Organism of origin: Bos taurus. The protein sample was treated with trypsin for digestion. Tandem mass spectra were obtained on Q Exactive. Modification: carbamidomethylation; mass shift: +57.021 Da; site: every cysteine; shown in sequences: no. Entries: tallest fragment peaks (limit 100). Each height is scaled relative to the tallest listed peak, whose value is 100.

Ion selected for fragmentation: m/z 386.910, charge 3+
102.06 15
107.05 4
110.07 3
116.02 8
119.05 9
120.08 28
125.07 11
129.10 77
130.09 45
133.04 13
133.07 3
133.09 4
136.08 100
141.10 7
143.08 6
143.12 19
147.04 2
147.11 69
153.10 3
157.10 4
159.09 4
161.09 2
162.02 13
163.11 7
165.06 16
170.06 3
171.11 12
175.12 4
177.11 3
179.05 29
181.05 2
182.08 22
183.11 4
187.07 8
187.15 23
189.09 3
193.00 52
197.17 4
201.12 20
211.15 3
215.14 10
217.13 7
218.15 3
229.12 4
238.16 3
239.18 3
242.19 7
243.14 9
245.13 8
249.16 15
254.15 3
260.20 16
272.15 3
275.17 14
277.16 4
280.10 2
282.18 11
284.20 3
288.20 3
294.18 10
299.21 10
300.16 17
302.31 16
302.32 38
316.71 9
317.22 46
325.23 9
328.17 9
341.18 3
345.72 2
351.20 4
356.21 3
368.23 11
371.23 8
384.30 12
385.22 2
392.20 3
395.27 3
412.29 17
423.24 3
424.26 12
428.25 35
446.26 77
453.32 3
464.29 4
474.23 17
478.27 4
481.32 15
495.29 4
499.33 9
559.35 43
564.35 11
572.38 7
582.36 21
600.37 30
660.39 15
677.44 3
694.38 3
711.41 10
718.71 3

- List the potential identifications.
  KLGLSTLEGLK (99%)

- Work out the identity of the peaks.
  {"imm(E)": 102.06, "y(1)-H2O": 129.10, "y(1)-NH3": 130.09, "b(3)-H2O^2": 141.10, "y(1)": 147.11, "b(2)": 242.19, "y(2)": 260.20, "b(3)-NH3": 282.18, "LGL internal": 284.20, "b(3)": 299.21, "LEG internal": 300.16, "y(3)": 317.22, "LGLS internal": 371.23, "a(4)": 384.30, "b(4)-NH3": 395.27, "b(4)": 412.29, "y(4)-H2O": 428.25, "y(4)": 446.26, "b(5)-H2O": 481.32, "b(5)": 499.33, "y(5)": 559.35, "a(6)": 572.38, "b(6)-H2O": 582.36, "b(6)": 600.37, "y(6)": 660.39}

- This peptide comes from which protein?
  TPD52 like 2 (TPD52L2, A0A3Q1MQD7), residues 80 to 90.

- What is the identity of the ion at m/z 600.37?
  Peak m/z 600.37 -> b(6): the first 6 residues (KLGLST), charge 1+.